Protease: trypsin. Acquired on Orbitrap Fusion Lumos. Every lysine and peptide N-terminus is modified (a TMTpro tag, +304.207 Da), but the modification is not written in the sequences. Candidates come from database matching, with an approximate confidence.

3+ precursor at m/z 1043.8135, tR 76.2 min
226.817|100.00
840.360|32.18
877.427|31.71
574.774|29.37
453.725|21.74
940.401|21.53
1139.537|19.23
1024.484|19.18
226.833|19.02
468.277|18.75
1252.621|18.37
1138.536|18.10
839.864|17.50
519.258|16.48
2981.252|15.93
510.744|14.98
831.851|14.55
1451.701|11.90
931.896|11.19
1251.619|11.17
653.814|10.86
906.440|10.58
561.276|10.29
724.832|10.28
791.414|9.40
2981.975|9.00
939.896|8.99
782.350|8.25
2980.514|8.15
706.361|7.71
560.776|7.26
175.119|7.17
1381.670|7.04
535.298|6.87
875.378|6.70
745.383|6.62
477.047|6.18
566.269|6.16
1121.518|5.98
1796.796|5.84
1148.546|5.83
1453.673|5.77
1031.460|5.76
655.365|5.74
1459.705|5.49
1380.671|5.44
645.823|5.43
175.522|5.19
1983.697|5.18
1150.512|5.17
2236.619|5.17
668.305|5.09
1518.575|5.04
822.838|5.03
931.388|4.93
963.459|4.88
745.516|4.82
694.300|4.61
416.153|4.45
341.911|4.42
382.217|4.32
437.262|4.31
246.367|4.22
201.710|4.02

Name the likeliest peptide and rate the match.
{"YWHDGGQWNDDAELNFGNGNFNVR": 0.99}

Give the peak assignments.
{"175.119": "y1", "535.298": "y4", "706.361": "y6", "877.427": "y8", "1024.484": "y9", "1138.536": "y10", "1251.619": "y11", "1380.671": "y12", "1451.701": "y13", "468.277": "b1", "791.414": "b3", "906.440": "b4", "453.725": "b4^2", "963.459": "b5", "510.744": "b6^2", "1148.546": "b7", "574.774": "b7^2", "724.832": "b9^2", "782.350": "b10^2", "839.864": "b11^2", "875.378": "b12^2", "939.896": "b13^2", "1121.518": "y10-NH3", "931.388": "b13-NH3^2", "416.153": "WND internal", "840.360": "b11^2 iso1", "1139.537": "y10 iso1", "1381.670": "y12 iso1"}

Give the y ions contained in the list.
y1, y4, y6, y8, y9, y10, y11, y12 and y13.

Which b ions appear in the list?
b1, b3, b4, b5, b6, b7, b9, b10, b11, b12 and b13.